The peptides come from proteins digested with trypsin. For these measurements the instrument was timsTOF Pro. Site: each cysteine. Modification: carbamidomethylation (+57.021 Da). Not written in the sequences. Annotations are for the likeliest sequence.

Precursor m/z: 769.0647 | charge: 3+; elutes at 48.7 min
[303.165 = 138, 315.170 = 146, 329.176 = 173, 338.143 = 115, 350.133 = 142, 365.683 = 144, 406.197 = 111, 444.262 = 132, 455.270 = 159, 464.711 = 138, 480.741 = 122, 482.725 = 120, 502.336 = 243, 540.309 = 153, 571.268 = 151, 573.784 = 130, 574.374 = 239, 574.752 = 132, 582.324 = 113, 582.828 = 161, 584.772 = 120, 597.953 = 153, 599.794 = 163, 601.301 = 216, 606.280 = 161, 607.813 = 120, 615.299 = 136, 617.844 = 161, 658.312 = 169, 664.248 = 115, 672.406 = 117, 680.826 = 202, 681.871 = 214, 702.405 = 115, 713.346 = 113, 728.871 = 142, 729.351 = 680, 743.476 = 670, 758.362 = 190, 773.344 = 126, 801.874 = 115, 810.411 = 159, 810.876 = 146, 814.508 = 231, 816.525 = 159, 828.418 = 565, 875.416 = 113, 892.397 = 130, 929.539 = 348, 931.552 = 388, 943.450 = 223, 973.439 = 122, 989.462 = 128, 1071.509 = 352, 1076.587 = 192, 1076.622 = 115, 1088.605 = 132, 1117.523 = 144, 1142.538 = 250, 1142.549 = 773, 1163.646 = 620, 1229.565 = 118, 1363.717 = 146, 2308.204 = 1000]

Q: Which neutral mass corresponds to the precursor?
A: Take the m/z, subtract 1.00728, multiply what remains by 3, and you get 2304.172 Da.

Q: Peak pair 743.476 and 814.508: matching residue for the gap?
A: A difference of 71.032 is observed; it matches alanine (A), residue mass 71.037.

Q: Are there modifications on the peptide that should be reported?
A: None.

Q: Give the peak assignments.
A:
502.34  y4
743.48  y7
814.51  y8
929.54  y9
1076.62  y10
1163.65  y11
582.32  y11^2
617.84  y12^2
681.87  y13^2
601.30  b6
658.31  b7
729.35  b8
828.42  b9
943.45  b10
1071.51  b11
1142.55  b12
1229.57  b13
615.30  b13^2
810.41  b9-H2O
406.20  b9-NH3^2
606.28  b13-H2O^2
773.34  b16-NH3^2
350.13  int. SFD
582.83  y11^2 M+1

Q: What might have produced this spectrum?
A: KGTNAEGAVDQASFDAGIANIKK
Reliability: very strong

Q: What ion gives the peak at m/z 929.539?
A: You are looking at y9 at m/z 929.539, which corresponds to the last 9 residues (DAGIANIKK), charge 1+.